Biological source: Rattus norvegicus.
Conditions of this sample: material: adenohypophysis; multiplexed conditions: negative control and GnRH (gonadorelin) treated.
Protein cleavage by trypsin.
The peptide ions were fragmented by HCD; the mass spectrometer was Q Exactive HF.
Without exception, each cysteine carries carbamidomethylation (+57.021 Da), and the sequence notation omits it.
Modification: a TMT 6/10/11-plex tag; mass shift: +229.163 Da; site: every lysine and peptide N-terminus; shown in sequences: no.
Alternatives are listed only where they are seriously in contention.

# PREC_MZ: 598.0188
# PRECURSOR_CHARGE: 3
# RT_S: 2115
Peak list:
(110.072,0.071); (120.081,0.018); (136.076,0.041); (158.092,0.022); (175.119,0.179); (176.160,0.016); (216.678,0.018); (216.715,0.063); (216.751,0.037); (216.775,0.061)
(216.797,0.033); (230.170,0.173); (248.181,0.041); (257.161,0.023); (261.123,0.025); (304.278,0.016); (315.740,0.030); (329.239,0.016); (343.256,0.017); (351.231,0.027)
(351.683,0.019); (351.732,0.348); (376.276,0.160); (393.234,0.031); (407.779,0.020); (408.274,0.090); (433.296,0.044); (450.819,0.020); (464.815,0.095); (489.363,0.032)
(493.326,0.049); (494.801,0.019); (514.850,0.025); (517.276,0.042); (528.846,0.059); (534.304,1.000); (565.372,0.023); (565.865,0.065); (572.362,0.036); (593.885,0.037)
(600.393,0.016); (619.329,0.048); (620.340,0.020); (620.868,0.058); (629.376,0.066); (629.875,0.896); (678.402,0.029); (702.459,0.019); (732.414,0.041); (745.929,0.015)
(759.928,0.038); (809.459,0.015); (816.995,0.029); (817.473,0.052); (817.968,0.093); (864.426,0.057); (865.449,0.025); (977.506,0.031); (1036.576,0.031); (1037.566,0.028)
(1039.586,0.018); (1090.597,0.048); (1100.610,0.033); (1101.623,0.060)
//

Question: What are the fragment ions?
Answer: y1 at 175.119; y4 at 534.304; y8 at 864.426; y9 at 977.506; y10 at 1090.597; b2 at 702.459; b2++ at 351.732; b3++ at 408.274; b4++ at 464.815; b5++ at 493.326; b6++ at 528.846; b7++ at 572.362; b8++ at 629.875; b9++ at 678.402; b10++ at 759.928; y1-NH3 at 158.092; y2-NH3 at 257.161; y4-NH3 at 517.276; b8-H2O++ at 620.868; internal-PY at 261.123; Y immonium at 136.076; tag ion at 230.170

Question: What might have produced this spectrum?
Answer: KDILGASDPYVR
Posterior probability: 0.99

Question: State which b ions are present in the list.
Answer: b2, b3, b4, b5, b6, b7, b8, b9 and b10.

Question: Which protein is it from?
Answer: E3 ubiquitin-protein ligase NEDD4 (Nedd4, Q62940), residues 90 to 101 (shared; other genes: 1).